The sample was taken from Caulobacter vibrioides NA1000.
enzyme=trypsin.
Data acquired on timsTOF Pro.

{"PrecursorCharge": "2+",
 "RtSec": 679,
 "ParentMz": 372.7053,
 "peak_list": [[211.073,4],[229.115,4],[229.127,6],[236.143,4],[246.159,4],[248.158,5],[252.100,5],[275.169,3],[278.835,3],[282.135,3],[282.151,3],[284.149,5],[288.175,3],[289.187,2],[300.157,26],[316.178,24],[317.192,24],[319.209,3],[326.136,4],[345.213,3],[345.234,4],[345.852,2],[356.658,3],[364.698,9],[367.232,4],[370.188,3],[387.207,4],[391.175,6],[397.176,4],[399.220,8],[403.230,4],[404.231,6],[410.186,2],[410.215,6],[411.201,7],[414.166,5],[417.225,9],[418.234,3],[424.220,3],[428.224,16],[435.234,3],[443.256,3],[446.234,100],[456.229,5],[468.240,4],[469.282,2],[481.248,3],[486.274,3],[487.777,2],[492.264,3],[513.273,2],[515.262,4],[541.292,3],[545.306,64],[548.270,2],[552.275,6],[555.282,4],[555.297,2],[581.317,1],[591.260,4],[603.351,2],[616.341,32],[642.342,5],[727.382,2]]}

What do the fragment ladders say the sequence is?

The uncharged mass of the precursor at m/z 372.7053 (2+) is 743.396 Da.

Beginning at water plus a proton (19.018), read the y ions from the C-terminus:
y2 246.159: +227.141 = a gap, perhaps A + R, or L/I + N, or Q + V
y3 317.192: +71.033 = A
y4 446.234: +129.042 = E
y5 545.306: +99.072 = V
y6 616.341: +71.035 = A
Interval from the last y ion to the full peptide (MH+): 128.06 = Q

What the steps support is QAVEA{227.141}; they leave the rest open.

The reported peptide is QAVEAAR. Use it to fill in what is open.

Gap 227.141 -> AR (227.138)
Its calculated mass is 743.393 Da, and the precursor gives 743.396.

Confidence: 99%
Peak annotations: 229.13 (y2-NH3), 246.16 (y2), 300.16 (y6-NH3²⁺), 317.19 (y3), 428.22 (y4-H2O), 446.23 (y4), 481.25 (b5-H2O), 545.31 (y5), 552.28 (b6-H2O), 616.34 (y6)